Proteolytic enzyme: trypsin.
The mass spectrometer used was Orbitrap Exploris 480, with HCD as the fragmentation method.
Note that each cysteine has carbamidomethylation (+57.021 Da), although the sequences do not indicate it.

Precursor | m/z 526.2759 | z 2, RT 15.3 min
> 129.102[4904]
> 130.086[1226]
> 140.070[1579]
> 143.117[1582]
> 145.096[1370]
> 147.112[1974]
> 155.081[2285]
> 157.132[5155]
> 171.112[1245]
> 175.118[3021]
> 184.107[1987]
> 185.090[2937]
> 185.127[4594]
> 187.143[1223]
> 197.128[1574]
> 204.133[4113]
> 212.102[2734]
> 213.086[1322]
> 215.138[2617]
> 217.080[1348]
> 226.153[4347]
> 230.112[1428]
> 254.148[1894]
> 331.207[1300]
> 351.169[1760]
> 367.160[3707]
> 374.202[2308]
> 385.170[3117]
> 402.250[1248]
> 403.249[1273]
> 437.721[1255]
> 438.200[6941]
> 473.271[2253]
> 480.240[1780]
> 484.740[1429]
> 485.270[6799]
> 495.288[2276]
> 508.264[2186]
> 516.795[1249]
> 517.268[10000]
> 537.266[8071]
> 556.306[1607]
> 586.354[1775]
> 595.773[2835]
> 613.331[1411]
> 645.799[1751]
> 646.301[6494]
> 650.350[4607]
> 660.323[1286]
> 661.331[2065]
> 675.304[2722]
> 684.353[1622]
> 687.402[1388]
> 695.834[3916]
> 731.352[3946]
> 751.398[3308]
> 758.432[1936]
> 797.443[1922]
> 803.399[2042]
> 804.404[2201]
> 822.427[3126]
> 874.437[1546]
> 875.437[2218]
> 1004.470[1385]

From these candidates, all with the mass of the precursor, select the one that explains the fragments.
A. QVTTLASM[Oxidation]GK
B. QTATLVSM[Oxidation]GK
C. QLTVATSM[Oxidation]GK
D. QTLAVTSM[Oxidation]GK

Option B. b and y ions with a match: 4 for A, 9 for B, 4 for C and 6 for D.

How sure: firm, 99%
Peak labels: parent-18^2+ (517.268) | y5 (537.266) | y4 (438.200) | y1-18 (129.102) | y6 (650.350) | y2 (204.133) | y7 (751.398) | y8 (822.427) | b4-17 (385.170) | b2-18 (212.102) | y4-64 (374.202) | y5-64 (473.271) | y1 (147.112) | y8-64 (758.432) | y6-64 (586.354) | y3 (351.169) | b7-17 (684.353) | b2 (230.112) | y7-64 (687.402) | b2-17 (213.086) | y1-17 (130.086)